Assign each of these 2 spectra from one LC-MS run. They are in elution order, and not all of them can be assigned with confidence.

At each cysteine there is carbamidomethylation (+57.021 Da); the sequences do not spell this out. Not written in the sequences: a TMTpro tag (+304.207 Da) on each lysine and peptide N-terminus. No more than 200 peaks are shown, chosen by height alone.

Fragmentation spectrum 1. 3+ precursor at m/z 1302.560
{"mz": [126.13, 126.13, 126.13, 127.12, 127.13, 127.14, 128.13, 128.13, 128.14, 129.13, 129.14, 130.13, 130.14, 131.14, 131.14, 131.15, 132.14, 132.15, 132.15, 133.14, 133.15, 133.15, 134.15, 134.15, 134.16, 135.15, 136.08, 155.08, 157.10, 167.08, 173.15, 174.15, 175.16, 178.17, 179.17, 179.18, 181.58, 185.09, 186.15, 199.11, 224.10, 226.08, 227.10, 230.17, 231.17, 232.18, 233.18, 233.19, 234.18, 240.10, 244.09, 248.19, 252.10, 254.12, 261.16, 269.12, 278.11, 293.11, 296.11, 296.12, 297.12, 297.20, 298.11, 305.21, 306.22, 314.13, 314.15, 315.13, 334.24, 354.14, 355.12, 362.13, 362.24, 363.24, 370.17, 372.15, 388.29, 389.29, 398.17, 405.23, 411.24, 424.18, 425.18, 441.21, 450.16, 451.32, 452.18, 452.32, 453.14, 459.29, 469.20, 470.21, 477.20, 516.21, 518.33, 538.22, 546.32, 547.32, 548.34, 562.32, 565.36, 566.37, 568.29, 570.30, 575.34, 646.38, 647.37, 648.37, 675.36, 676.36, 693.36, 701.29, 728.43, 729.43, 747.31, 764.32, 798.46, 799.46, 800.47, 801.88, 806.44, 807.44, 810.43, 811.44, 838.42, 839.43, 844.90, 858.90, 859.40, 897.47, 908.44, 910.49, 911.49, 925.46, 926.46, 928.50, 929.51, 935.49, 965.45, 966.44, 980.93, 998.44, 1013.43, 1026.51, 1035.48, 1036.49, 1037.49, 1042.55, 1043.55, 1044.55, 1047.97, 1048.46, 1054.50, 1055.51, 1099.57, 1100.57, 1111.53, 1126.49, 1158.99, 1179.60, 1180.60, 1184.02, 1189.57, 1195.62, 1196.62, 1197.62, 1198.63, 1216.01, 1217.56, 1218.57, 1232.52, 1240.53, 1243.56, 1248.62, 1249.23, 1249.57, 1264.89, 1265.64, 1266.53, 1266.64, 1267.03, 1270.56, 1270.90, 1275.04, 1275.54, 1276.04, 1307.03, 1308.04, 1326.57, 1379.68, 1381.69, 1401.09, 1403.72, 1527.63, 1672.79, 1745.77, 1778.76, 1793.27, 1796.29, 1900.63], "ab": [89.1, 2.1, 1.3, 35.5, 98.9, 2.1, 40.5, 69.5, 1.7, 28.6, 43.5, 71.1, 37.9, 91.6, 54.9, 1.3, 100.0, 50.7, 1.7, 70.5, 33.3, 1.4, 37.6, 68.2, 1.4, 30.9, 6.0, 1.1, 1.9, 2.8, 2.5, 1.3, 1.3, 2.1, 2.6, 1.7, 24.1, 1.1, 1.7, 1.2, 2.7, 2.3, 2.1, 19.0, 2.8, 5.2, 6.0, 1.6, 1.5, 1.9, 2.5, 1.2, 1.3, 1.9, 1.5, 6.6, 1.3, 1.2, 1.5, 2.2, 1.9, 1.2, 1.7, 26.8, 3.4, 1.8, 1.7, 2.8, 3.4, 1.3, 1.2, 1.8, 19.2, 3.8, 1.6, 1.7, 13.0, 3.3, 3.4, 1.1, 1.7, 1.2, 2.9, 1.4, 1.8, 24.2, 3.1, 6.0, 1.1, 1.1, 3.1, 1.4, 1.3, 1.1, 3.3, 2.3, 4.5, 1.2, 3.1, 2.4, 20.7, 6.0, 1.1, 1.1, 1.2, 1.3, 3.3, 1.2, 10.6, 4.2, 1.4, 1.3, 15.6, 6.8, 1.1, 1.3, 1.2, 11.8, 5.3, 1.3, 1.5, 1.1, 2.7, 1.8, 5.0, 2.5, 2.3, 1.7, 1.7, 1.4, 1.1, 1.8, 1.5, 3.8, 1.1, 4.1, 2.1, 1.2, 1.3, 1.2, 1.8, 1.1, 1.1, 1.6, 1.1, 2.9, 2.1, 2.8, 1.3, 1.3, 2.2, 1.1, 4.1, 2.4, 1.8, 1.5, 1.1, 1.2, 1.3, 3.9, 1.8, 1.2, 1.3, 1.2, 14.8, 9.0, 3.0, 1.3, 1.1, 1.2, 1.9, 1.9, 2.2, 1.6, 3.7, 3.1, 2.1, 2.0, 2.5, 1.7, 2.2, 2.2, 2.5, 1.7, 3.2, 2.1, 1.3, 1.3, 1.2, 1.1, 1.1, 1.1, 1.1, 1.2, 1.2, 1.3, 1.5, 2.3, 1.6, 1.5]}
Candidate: GPSEYSEYNRNNM[Oxidation]CYENNS[Phospho]PGNEAYNK
Confidence: 0.98
Identified fragments: y1 (451.32), y2 (565.36), y3 (728.43), y4 (799.46), y5 (928.50), y6 (1042.55), y7 (1099.57), y8 (1196.62), b1 (362.24), b2 (459.29), b3 (546.32), b4 (675.36), b5 (838.42), b6 (925.46), b7 (1054.50), b8 (1217.56), y2-NH3 (548.34), y5-H2O (910.49), y8-NH3 (1179.60), y9-H3PO4 (1265.64), y10-H3PO4 (1379.68), y14-H2O++ (1013.43), b7-H2O (1036.49), a1 (334.24), a3 (518.33), a4 (647.37), a5 (810.43), a6 (897.47), a7 (1026.51), a8 (1189.57), internal PG (155.08), internal PS-CO (157.10), internal PS-H2O (167.08), internal PS (185.09), internal EN-H2O (226.08), internal EN (244.09), internal PGN (269.12), internal YN (278.11), internal EY (293.11), internal PSE-H2O (296.12), internal NEA-H2O (297.12), internal PSE (314.13), internal NEA (315.13), internal GNEA (372.15), internal PGNE (398.17), internal CYE (453.14), internal PGNEA (469.20), internal PSEY (477.20), imm(Y) (136.08), cleaved tag (305.21), reporter ion (126.13), reporter ion (126.13), reporter ion (126.13), reporter ion (127.12), reporter ion (127.13), reporter ion (127.14), reporter ion (128.13), reporter ion (128.13), reporter ion (128.14), reporter ion (129.13), reporter ion (129.14), reporter ion (130.13), reporter ion (130.14), reporter ion (131.14), reporter ion (131.14), reporter ion (131.15), reporter ion (132.14), reporter ion (132.15), reporter ion (132.15), reporter ion (133.14), reporter ion (133.15), reporter ion (133.15), reporter ion (134.15), reporter ion (134.15), reporter ion (134.16), reporter ion (135.15), cleaved tag iso1 (306.22), b1 iso1 (363.24), y1 iso1 (452.32), internal PGNEA iso1 (470.21), b3 iso1 (547.32), y2 iso1 (566.37), a4 iso1 (648.37), b4 iso1 (676.36), y3 iso1 (729.43), y4 iso1 (800.47), a5 iso1 (811.44), b5 iso1 (839.43), y5-H2O iso1 (911.49), b6 iso1 (926.46), y5 iso1 (929.51), b7-H2O iso1 (1037.49), y6 iso1 (1043.55), y6 iso2 (1044.55), b7 iso1 (1055.51), y7 iso1 (1100.57), y8-NH3 iso1 (1180.60), y8 iso1 (1197.62), y8 iso2 (1198.63), b8 iso1 (1218.57), y9-H3PO4 iso1 (1266.64)

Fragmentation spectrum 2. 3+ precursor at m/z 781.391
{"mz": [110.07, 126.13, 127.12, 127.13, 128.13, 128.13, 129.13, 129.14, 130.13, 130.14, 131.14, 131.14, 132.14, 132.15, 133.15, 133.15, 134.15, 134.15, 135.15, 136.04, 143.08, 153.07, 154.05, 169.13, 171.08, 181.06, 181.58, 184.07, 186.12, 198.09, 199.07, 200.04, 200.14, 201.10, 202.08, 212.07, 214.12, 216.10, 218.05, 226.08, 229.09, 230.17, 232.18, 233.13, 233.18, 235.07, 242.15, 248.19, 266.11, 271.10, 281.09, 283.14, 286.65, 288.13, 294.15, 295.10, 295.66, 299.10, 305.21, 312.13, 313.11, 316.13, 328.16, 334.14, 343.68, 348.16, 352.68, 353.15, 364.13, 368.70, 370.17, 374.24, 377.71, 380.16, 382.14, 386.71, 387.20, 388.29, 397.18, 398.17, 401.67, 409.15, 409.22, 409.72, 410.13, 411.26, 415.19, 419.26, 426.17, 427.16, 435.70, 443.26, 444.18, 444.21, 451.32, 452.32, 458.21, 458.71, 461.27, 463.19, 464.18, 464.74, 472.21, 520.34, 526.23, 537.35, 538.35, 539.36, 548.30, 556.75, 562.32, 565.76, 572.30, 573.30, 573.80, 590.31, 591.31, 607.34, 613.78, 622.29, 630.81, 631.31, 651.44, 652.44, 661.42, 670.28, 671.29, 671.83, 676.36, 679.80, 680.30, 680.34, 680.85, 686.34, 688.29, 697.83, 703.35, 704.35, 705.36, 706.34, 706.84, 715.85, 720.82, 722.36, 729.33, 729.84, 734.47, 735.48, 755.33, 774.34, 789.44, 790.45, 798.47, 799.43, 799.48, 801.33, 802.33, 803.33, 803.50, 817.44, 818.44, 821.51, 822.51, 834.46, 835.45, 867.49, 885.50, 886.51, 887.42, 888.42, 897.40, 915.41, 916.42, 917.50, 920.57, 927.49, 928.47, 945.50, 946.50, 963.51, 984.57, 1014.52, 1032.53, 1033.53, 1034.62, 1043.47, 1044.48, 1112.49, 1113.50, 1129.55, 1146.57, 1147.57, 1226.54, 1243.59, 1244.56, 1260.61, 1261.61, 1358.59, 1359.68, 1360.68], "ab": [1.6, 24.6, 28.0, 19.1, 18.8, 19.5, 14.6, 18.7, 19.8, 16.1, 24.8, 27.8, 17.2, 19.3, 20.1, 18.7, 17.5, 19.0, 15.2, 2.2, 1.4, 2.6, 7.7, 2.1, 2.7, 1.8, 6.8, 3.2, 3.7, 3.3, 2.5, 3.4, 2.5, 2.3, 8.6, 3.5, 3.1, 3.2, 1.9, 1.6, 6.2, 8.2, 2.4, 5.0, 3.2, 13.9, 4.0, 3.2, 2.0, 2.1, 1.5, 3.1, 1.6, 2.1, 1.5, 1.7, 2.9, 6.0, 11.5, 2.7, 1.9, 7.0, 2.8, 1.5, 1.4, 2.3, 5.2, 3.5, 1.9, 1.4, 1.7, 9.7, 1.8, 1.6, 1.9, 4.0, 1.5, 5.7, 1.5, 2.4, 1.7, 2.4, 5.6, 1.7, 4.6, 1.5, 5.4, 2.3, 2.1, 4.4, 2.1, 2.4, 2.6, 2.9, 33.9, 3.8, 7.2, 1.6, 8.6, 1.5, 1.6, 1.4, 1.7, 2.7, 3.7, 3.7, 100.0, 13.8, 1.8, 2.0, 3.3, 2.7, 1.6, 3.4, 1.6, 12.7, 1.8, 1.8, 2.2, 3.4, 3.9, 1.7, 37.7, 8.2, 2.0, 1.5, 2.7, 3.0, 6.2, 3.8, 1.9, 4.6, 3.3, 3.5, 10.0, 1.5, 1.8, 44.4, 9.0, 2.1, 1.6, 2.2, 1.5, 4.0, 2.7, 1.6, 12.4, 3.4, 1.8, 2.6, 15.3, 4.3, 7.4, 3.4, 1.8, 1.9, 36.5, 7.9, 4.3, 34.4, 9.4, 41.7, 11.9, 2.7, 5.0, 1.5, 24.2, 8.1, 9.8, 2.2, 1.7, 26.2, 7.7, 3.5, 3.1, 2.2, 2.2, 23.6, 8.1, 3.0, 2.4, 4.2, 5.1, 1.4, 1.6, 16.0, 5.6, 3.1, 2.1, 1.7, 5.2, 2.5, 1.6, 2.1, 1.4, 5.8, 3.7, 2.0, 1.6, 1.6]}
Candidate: S[Phospho]SENIQSNNVSM[Oxidation]ISK
Confidence: 0.80
Lower-ranked matches: SS[Phospho]ENIQSNNVSM[Oxidation]ISK (0.20)
The peaks do not settle the modification site.
Identified fragments, taking the likeliest candidate: y1 (451.32), y2 (538.35), y3 (651.44), y4 (798.47), y5 (885.50), y5++ (443.26), y6 (984.57), b1 (472.21), b3 (688.29), b4 (802.33), b5 (915.41), b6 (1043.47), b8 (1244.56), b9 (1358.59), y2-H2O (520.34), y4-CH4SO (734.47), y5-CH4SO (821.51), y5-H2O (867.49), y5-CH4SO++ (411.26), y6-CH4SO (920.57), y7-CH4SO (1034.62), b2-H3PO4 (461.27), b3-H3PO4 (590.31), b3-H2O (670.28), b4-H3PO4 (704.35), b5-H3PO4 (817.44), b5-H2O (897.40), b6-H3PO4 (945.50), b7-H3PO4 (1032.53), b7-H2O (1112.49), b8-H3PO4 (1146.57), b8-H2O (1226.54), b9-H3PO4 (1260.61), b10-H3PO4 (1359.68), a4 (774.34), a5 (887.42), internal SN-H2O (184.07), internal NV-CO (186.12), internal QS-H2O (198.09), internal NN-CO (201.10), internal SN (202.08), internal NV (214.12), internal QS (216.10), internal NN (229.09), internal SM[Oxidation] (235.07), internal IQ (242.15), internal SNN (316.13), internal NNV (328.16), internal VSM[Oxidation] (334.14), internal SM[Oxidation]I (348.16), internal SNNV (415.19), internal QSNN (444.18), cleaved tag (305.21), reporter ion (126.13), reporter ion (127.12), reporter ion (127.13), reporter ion (128.13), reporter ion (128.13), reporter ion (129.13), reporter ion (129.14), reporter ion (130.13), reporter ion (130.14), reporter ion (131.14), reporter ion (131.14), reporter ion (132.14), reporter ion (132.15), reporter ion (133.15), reporter ion (133.15), reporter ion (134.15), reporter ion (134.15), reporter ion (135.15), y1 iso1 (452.32), y2 iso1 (539.36), b3-H3PO4 iso1 (591.31), y3 iso1 (652.44), b4-H3PO4 iso1 (705.36), y4-CH4SO iso1 (735.48), y4 iso1 (799.48), b4 iso1 (803.33), b5-H3PO4 iso1 (818.44), y5-CH4SO iso1 (822.51), y5 iso1 (886.51), a5 iso1 (888.42), b5 iso1 (916.42), b6-H3PO4 iso1 (946.50), b7-H3PO4 iso1 (1033.53), b6 iso1 (1044.48), b7-H2O iso1 (1113.50), b8-H3PO4 iso1 (1147.57), b9-H3PO4 iso1 (1261.61), b10-H3PO4 iso1 (1360.68)

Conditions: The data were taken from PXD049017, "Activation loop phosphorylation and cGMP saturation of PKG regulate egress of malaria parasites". The sample is from Plasmodium falciparum 3D7. Sample conditions: strain: 3D7; material: schizonts; treatment: compound 2 for 2 h then washout for 15 min; extract: phosphopeptides (SMOAC TiO2 and Fe-NTA), high pH reversed-phase fraction; tmt mix: PKG-GFP control, pkg T695A and pkg T695E lines (rapamycin treated), 3 biological x 2 technical replicates; fraction: 4. Peptides were generated by digestion with trypsin. MS instrument: Orbitrap Eclipse | fragmentation: HCD.